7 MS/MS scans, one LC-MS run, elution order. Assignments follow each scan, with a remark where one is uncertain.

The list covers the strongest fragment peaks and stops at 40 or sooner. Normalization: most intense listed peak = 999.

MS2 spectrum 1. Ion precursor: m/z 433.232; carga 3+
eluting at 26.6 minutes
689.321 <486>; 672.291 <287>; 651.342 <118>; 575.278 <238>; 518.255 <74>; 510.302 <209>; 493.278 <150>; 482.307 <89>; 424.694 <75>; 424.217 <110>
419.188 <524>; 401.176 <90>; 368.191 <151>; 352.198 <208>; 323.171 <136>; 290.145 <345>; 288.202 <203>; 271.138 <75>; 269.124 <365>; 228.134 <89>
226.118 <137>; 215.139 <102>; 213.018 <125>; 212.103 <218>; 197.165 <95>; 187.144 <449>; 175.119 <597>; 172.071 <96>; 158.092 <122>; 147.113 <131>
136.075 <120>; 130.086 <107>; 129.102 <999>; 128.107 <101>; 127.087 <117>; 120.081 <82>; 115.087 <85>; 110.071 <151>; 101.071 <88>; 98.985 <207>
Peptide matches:
1) KIPNGVNGVEDR (confidence 99%)
PTMs: none; Bond coverage: 7 of 11; Protein: dihydropyrimidinase (DPMN_006551, A0A9D4MVN4); Protein's organism: Dreissena polymorpha
Fragment annotation:
y1-NH3: 158.092
y1: 175.119
internal PNG: 269.124
internal NGV: 271.138
y2: 290.145
internal PNGV: 368.191
y3-H2O: 401.176
y3: 419.188
a5: 482.307
b5-NH3: 493.278
b5: 510.302
y4: 518.255
y5: 575.278
y6-NH3: 672.291
y6: 689.321

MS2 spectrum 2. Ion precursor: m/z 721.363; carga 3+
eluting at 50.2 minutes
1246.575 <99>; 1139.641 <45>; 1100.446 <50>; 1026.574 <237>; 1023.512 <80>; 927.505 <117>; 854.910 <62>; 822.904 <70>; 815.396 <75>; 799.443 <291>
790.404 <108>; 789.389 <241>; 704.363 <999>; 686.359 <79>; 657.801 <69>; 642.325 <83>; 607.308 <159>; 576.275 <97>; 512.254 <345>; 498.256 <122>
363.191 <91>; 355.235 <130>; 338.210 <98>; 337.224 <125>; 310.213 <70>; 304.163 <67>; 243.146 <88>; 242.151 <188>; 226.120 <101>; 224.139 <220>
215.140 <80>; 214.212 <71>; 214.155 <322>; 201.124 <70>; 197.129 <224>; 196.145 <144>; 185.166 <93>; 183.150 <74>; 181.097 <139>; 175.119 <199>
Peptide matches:
1) QLIVGVNKM(+15.99)DNTEPPFSEK (confidence 90%)
PTMs: oxidation on M9; Bond coverage: 6 of 18
Fragment annotation:
a2: 214.155
b2-H2O: 224.139
b2: 242.151
internal NK: 243.146
y5++: 304.163
b3-H2O: 337.224
b3-NH3: 338.210
b3: 355.235
y3: 363.191
y5: 607.308
y6-H2O: 686.359
y6: 704.363
y7-H2O: 815.396
y15-CH4SO++: 822.904
y15++: 854.910

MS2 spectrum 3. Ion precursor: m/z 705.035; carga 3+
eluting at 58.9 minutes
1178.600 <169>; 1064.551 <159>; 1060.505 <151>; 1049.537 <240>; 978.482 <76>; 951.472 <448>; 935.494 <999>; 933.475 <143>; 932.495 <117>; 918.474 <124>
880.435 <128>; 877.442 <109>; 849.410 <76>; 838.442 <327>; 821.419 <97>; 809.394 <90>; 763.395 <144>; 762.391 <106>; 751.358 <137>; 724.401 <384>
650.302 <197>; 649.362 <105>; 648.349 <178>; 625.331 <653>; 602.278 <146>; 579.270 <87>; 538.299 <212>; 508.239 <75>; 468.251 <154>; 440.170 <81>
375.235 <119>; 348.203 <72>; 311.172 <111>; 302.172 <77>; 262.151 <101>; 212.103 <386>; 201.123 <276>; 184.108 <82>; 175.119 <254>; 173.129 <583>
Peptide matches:
1) SITPLHC(+57.02)AAINPNVSYLSR (confidence 99%)
PTMs: carbamidomethylation on C7; Bond coverage: 15 of 18; Protein: Uncharacterized protein (DPMN_097163, A0A9D4LA25); Protein's organism: Dreissena polymorpha
Fragment annotation:
a2: 173.129
y1: 175.119
internal NP-CO: 184.108
b2: 201.123
internal NP: 212.103
y2: 262.151
b3: 302.172
internal PNV: 311.172
internal PLH: 348.203
y3: 375.235
internal HC(+57.02)AA: 440.170
y8++: 468.251
y4: 538.299
internal PLHC(+57.02)A: 579.270
y5: 625.331
b6: 649.362
y6: 724.401
b7: 809.394
y7-NH3: 821.419
y7: 838.442
b8: 880.435
y8-NH3: 918.474
y8: 935.494
b9: 951.472
y9: 1049.537
b10: 1064.551
b11: 1178.600

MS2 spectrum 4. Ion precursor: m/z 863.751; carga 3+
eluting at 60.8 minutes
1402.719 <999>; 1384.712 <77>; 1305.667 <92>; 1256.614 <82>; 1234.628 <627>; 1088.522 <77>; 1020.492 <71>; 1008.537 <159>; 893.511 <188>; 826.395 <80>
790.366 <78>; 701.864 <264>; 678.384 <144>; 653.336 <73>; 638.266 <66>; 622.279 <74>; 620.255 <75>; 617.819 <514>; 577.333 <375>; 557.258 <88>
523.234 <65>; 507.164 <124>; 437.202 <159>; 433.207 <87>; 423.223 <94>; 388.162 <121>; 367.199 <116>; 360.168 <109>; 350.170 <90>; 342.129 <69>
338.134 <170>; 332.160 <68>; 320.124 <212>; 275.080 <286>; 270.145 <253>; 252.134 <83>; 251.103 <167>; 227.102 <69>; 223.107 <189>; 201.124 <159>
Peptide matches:
1) ISSYVSYC(+57.02)GGLPAPEDSKTPLGYK (confidence 90%)
PTMs: carbamidomethylation on C8; Bond coverage: 10 of 23
Fragment annotation:
b2: 201.124
internal SY-CO: 223.107
internal PE: 227.102
internal SY: 251.103
b3-H2O: 270.145
internal C(+57.02)GG: 275.080
internal SSY-H2O: 320.124
internal SSY: 338.134
internal PED: 342.129
y3-NH3: 350.170
y3: 367.199
internal C(+57.02)GGL: 388.162
b4-H2O: 433.207
internal SSYV: 437.202
internal PEDSK: 557.258
y5: 577.333
y11++: 617.819
y12++: 653.336
y6: 678.384
y13++: 701.864
y8: 893.511
y9: 1008.537
y19++: 1020.492
y11: 1234.628
y12: 1305.667
y13-H2O: 1384.712
y13: 1402.719

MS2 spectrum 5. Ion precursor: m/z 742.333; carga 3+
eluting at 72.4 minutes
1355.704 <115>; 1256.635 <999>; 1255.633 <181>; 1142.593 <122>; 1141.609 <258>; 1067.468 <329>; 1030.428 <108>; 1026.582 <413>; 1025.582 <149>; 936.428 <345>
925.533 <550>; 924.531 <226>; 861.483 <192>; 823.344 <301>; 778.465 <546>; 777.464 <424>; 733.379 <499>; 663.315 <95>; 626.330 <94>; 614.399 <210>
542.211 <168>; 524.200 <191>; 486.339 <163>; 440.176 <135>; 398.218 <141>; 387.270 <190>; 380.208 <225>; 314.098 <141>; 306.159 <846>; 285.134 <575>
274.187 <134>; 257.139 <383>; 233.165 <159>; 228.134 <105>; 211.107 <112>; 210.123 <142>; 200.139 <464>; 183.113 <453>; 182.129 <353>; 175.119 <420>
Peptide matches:
1) HFILDEC(+57.02)DKMLC(+57.02)ELDMR (confidence 99%)
PTMs: carbamidomethylation on C7 and carbamidomethylation on C12; Bond coverage: 10 of 16; Protein: RNA helicase (DPMN_152144, A0A9D4J747); Protein's organism: Dreissena polymorpha
Fragment annotation:
y1: 175.119
a2: 257.139
b2: 285.134
y2: 306.159
b3-H2O: 380.208
b3: 398.218
b5: 626.330
y5: 663.315
y6: 823.344
y7: 936.428
b8: 1030.428
y8: 1067.468
Another precursor seems to contribute: QVDDTFYQVIVR (2+), giving b2 228.134, y2 274.187, y3 387.270, y4 486.339, y5 614.399, y6 777.464, y7 924.531, y8 1025.582, y10 1255.633

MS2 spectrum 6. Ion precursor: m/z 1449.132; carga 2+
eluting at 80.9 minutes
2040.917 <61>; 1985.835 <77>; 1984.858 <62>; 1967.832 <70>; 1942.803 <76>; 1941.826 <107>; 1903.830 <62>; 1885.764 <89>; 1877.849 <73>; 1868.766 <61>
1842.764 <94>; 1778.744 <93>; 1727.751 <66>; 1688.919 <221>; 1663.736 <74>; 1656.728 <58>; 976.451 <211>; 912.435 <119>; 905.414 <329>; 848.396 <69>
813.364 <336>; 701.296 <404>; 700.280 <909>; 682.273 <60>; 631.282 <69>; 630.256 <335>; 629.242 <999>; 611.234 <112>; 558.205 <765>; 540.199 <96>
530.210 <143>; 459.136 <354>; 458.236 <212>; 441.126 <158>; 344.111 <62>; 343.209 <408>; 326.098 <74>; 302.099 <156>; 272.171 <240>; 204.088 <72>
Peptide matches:
1) C(+57.02)DDEVAALVVDNGSGMC(+57.02)KAGFAGDDAPR (confidence 60%)
2) anything else (confidence 40%)
Fragment annotation:
y2: 272.171
y3: 343.209
y4: 458.236
y8: 848.396
y9: 905.414
y10: 976.451

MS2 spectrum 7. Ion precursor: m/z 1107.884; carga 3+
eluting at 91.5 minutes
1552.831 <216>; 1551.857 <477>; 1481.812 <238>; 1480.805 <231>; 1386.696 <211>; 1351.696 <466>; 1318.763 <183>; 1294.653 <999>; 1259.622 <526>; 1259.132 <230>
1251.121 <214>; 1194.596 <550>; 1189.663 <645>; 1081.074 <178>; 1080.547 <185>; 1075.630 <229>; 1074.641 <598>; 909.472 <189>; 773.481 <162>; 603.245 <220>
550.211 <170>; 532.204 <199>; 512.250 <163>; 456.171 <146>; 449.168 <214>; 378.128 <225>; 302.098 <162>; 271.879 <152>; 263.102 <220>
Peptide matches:
1) TAFDDAIAELDNLDEHAYKDSTLIMQLLR (confidence 90%)
PTMs: none; Bond coverage: 11 of 28; Protein: 14-3-3 domain-containing protein (DPMN_062437, A0A9D4C8W1); Protein's organism: Dreissena polymorpha
Fragment annotation:
internal FD: 263.102
internal DDA: 302.098
internal FDD: 378.128
internal AFDD: 449.168
b5-H2O: 532.204
b5: 550.211
b6-H2O: 603.245
y6: 773.481
y15++: 909.472
y9: 1074.641
y18++: 1080.547
y10: 1189.663
y20++: 1194.596
y21++: 1259.132
y22++: 1294.653
y24++: 1386.696
y12: 1480.805
y12 M+1: 1481.812
y13: 1551.857

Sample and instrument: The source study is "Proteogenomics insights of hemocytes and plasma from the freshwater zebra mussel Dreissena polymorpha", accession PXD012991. The sample comes from Dreissena polymorpha. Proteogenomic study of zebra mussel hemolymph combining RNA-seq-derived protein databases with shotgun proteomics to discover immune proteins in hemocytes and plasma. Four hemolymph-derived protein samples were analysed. Digest: trypsin. Data were collected on Q Exactive.